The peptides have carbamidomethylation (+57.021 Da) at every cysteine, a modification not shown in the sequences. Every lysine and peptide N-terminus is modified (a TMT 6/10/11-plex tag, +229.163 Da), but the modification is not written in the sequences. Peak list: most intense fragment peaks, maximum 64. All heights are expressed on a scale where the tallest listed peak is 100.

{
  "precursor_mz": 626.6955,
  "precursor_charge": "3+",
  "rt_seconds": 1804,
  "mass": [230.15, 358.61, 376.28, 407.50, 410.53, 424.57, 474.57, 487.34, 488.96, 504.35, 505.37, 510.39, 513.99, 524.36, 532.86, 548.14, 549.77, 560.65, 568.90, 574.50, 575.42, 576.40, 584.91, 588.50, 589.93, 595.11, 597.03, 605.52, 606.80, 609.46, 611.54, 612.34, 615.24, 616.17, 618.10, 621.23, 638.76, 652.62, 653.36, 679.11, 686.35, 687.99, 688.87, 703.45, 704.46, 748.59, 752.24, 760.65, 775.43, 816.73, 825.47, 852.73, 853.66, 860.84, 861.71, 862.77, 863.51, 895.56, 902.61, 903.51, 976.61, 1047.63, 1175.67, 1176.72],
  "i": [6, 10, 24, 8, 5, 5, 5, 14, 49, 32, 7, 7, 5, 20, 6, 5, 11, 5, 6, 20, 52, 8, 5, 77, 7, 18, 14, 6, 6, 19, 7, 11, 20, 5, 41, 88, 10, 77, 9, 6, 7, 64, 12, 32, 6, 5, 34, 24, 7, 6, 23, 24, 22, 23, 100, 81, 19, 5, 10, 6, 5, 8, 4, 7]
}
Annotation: [(376.28, "y1"), (504.35, "y2"), (575.42, "y3"), (703.45, "y4"), (902.61, "y6"), (760.65, "y9(2+)"), (358.61, "b2(2+)"), (976.61, "b4"), (488.96, "b4(2+)"), (1047.63, "b5"), (524.36, "b5(2+)"), (1175.67, "b6"), (588.50, "b6(2+)"), (652.62, "b7(2+)"), (687.99, "b8(2+)"), (752.24, "b9(2+)"), (487.34, "y2-NH3"), (686.35, "y4-NH3"), (505.37, "y2 13C"), (576.40, "y3 13C"), (704.46, "y4 13C"), (903.51, "y6 13C")]
Putative IDs:
1) EKMEAQQAQK, 99%
Modified residues: only the fixed ones
Chemical formula: C72[13C]12H143N18[15N]3O24S
Error: -0.1 ppm
Explained intensity: 45%
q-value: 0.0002
Source protein: A-kinase anchor protein 12 (AKAP12, Q02952)
Measured neutral mass: 1877.065 Da

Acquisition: Sample source (organism): Homo sapiens. Experimental condition: fraction: 2. Proteins were cut into peptides with trypsin. Instrument and fragmentation method: Orbitrap Fusion Lumos, CID. MS2 resolution: low (0.5 m/z tolerance).